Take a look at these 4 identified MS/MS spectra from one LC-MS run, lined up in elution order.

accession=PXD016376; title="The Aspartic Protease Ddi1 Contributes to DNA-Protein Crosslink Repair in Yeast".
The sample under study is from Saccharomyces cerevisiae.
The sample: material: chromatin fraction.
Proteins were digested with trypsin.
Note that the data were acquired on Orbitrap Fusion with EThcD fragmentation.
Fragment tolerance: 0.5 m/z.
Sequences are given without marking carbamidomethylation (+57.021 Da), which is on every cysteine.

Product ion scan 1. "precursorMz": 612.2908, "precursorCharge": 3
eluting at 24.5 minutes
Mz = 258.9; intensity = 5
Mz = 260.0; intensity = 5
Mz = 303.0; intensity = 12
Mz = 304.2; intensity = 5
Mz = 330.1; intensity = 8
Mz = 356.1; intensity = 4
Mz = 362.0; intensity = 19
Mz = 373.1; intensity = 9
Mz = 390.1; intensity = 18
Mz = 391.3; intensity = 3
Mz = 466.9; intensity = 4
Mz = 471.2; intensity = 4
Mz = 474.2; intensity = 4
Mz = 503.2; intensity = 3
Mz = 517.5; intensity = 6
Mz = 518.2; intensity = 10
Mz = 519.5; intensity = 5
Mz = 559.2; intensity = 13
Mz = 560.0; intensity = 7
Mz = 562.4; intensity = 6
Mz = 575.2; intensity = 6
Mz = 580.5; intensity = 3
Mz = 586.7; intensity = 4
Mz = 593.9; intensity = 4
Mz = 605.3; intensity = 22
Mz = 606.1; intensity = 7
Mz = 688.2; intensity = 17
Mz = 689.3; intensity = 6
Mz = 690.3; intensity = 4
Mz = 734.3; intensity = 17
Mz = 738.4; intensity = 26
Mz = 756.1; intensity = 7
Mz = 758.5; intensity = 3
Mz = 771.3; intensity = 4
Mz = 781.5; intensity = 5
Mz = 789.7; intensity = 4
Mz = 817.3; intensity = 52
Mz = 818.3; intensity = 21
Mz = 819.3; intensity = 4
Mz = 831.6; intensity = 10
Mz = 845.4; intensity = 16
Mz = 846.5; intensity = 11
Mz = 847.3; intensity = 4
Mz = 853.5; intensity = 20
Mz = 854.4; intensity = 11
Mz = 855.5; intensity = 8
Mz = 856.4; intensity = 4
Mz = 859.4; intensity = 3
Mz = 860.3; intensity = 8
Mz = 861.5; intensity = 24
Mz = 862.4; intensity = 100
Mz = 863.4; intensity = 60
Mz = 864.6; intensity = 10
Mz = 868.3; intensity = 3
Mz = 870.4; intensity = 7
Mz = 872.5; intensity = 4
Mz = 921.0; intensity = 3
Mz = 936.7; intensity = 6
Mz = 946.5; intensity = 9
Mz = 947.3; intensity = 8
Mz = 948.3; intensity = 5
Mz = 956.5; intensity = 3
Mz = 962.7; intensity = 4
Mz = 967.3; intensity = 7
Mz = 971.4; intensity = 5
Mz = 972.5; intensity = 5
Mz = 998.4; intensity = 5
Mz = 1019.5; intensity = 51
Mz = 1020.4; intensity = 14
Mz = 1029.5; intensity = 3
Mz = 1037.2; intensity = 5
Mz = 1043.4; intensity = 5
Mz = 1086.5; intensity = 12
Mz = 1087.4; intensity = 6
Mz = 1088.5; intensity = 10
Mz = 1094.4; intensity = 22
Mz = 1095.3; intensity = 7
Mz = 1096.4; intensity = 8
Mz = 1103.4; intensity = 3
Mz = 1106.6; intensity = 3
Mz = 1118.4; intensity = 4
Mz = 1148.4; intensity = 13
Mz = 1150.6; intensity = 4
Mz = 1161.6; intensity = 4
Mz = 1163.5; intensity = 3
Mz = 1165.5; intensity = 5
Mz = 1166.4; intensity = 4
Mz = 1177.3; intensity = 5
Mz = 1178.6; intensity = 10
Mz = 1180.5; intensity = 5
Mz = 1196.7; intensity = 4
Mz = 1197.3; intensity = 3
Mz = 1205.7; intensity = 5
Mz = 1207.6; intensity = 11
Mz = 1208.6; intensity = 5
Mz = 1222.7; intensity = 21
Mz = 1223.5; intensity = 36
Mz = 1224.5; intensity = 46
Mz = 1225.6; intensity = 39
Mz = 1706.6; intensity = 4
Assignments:
260.0 → z2
303.0 → c2
373.1 → z3 or b3
390.1 → c3
518.2 → c4
559.2 → z4
575.2 → y4
605.3 → c5
688.2 → z5
734.3 → c6
817.3 → z6
845.4 → z13^2
853.5 → y13^2 or c13^2
946.5 → z7
1019.5 → c8
1118.4 → y8
1148.4 → c9
Candidates, best first:
- ERSQSEREEEWLEK (near certain)

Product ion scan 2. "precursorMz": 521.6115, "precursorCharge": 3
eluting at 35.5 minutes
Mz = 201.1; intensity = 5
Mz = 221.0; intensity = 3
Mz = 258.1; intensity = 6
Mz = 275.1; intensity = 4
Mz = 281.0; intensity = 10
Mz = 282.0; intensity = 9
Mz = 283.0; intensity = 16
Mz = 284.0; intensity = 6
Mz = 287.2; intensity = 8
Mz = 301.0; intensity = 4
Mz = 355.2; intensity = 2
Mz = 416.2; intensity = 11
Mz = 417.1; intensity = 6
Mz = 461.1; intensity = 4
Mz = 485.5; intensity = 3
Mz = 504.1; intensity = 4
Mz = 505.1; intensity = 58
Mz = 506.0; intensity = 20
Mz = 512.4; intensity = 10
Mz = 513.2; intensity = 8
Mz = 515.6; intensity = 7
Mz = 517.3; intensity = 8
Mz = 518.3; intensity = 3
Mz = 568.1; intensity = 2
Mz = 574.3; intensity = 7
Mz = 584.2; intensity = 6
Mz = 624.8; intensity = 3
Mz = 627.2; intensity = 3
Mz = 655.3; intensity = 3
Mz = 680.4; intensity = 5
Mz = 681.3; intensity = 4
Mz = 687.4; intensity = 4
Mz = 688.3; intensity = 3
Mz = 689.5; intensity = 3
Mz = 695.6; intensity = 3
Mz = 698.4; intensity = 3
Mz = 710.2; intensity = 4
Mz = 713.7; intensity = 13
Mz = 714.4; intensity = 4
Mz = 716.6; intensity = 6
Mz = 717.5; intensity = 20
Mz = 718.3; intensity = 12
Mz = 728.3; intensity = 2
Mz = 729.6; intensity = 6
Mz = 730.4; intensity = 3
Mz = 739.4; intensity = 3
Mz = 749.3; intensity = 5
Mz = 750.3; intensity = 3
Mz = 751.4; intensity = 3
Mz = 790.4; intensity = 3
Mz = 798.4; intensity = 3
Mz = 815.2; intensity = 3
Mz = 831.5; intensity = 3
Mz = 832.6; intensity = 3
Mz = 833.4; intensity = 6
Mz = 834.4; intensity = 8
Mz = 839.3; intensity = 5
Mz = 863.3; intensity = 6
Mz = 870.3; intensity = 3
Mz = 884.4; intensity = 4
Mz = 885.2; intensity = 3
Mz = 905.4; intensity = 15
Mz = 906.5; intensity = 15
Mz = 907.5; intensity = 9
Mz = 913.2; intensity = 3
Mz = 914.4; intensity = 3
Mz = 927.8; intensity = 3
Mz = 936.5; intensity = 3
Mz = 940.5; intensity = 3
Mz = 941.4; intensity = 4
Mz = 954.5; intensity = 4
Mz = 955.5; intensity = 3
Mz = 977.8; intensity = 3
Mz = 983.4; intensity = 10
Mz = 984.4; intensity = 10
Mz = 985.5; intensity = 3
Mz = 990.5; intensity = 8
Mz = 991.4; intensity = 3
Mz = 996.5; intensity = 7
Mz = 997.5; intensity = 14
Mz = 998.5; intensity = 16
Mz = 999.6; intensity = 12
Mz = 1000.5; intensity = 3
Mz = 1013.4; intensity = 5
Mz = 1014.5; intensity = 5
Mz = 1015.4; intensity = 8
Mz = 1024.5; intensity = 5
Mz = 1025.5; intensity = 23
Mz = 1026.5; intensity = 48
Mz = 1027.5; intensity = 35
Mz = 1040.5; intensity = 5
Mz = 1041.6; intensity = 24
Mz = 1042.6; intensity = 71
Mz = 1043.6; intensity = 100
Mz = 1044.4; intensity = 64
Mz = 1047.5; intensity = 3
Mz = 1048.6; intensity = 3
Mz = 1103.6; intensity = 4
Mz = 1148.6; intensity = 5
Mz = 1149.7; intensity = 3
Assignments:
287.2 → c2
416.2 → c3
517.3 → c4
717.5 → c13^2
Candidates, best first:
- RIETGDTSLIAMQK (very likely)

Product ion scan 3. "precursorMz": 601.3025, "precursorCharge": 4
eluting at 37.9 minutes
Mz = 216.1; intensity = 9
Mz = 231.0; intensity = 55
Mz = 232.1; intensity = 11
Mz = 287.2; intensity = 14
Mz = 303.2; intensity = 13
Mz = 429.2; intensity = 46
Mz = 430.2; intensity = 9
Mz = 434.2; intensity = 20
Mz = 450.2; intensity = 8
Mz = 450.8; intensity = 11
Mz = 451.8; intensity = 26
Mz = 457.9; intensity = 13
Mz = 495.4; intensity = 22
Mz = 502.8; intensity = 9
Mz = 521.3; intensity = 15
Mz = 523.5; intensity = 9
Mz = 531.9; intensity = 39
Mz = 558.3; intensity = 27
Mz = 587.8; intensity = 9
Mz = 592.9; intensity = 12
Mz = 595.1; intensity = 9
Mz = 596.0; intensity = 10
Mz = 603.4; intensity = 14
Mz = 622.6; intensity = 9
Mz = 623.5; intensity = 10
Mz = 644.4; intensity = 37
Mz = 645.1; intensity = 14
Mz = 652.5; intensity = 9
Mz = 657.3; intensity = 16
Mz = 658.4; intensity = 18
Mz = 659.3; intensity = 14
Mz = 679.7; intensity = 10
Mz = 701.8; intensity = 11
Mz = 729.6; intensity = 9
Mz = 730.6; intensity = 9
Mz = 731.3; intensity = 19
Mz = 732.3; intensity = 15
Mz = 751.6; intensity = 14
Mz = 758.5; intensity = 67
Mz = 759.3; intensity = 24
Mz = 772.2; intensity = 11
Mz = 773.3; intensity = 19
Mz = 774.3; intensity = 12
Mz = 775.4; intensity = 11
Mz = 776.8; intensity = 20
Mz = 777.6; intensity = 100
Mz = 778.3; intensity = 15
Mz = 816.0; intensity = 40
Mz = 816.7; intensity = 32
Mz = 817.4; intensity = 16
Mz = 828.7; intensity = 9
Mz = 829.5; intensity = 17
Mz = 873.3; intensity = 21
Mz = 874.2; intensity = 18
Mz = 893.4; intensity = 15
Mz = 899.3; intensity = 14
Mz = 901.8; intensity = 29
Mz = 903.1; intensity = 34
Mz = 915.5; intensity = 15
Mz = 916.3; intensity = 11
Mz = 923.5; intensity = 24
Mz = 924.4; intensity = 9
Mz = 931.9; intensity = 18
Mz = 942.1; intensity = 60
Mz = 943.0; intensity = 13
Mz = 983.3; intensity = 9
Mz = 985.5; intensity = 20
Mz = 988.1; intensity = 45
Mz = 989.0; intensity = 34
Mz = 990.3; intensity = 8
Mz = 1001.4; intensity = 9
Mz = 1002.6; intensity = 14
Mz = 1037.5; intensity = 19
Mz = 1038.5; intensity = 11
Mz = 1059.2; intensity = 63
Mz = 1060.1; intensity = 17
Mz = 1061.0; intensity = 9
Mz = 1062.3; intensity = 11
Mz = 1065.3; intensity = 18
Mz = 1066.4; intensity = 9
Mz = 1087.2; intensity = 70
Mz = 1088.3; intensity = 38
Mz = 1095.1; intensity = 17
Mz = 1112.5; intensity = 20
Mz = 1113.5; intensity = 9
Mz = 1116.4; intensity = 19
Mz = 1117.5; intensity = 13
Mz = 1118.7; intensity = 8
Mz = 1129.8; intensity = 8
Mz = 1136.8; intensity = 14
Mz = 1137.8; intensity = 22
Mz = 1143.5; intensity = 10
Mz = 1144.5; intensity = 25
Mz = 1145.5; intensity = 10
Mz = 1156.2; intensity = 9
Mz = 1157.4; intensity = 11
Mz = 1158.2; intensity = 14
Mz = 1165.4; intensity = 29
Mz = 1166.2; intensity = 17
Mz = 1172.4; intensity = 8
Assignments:
231.0 → c2
287.2 → z2
303.2 → y2
429.2 → c4
434.2 → z3
450.2 → y3
521.3 → z4
558.3 → c5
587.8 → z10^2
644.4 → z11^2
652.5 → y11^2
657.3 → c6
658.4 → z5
758.5 → c20^3
773.3 → z6
816.0 → c15^2
923.5 → z16^2
942.1 → c17^2
988.1 → z17^2
1001.4 → c9
1037.5 → z18^2
1059.2 → c19^2
1062.3 → y9
1087.2 → z19^2
1095.1 → y19^2
1116.4 → c10
Candidates, best first:
- GRVVEVCLADLQGSEDHSFRK (near certain)

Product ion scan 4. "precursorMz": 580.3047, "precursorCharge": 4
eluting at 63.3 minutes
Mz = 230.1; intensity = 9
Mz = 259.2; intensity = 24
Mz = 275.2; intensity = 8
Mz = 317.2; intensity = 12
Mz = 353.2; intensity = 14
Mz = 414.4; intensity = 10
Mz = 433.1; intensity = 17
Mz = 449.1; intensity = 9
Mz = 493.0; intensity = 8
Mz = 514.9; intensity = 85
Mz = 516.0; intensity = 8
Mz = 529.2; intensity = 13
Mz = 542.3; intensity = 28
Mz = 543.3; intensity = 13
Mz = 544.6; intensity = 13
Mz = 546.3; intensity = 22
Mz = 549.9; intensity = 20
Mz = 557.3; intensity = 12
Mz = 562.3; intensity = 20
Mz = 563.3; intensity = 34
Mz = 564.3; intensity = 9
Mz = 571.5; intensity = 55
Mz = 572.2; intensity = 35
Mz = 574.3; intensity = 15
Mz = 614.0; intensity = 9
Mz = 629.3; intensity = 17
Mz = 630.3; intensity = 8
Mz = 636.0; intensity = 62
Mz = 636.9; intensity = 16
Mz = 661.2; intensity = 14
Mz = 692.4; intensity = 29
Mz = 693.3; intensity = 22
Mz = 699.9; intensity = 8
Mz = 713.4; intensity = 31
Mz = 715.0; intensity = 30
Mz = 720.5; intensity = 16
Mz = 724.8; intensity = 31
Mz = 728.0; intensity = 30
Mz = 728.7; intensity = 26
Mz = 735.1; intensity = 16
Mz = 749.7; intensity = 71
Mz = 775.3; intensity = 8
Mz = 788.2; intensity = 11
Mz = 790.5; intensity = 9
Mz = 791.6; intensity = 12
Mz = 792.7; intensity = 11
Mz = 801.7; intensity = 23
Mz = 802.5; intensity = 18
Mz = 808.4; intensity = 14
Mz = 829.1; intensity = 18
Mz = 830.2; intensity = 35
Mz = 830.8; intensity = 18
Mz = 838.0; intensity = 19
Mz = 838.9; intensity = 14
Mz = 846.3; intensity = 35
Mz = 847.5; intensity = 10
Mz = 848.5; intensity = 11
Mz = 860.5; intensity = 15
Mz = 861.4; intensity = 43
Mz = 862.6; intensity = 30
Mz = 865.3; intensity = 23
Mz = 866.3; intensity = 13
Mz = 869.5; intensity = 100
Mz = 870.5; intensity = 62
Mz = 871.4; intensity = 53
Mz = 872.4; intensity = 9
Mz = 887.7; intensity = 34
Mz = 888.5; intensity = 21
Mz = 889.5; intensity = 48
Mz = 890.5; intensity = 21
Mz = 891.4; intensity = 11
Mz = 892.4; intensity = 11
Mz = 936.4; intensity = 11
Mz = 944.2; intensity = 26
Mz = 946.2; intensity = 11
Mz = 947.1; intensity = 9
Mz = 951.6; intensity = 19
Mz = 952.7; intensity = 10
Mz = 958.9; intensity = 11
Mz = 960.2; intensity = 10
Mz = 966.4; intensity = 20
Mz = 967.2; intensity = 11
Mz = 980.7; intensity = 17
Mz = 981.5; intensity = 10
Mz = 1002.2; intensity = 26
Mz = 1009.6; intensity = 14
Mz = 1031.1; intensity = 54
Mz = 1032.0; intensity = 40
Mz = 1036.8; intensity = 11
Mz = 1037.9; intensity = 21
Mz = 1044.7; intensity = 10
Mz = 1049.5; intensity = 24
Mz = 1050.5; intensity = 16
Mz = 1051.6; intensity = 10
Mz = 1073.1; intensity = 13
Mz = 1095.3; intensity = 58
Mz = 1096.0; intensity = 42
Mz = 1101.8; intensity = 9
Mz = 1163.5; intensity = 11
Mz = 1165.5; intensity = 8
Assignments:
230.1 → b2
259.2 → z2
275.2 → y2
433.1 → c3
529.2 → b4
542.3 → z5
546.3 → c4
629.3 → z6
636.0 → z11^2
661.2 → c5
715.0 → c12^2
728.0 → z13^2
808.4 → c6
830.2 → z15^2
846.3 → c14^2
848.5 → b7
865.3 → c7
887.7 → z16^2
889.5 → c15^2
936.4 → c8
944.2 → z17^2
946.2 → c16^2
1031.1 → c18^2
1044.7 → y9
1049.5 → c9
1095.3 → c19^2
1163.5 → c10
Candidates, best first:
- TQWLDFGALNQHFDSLIGKK (near certain)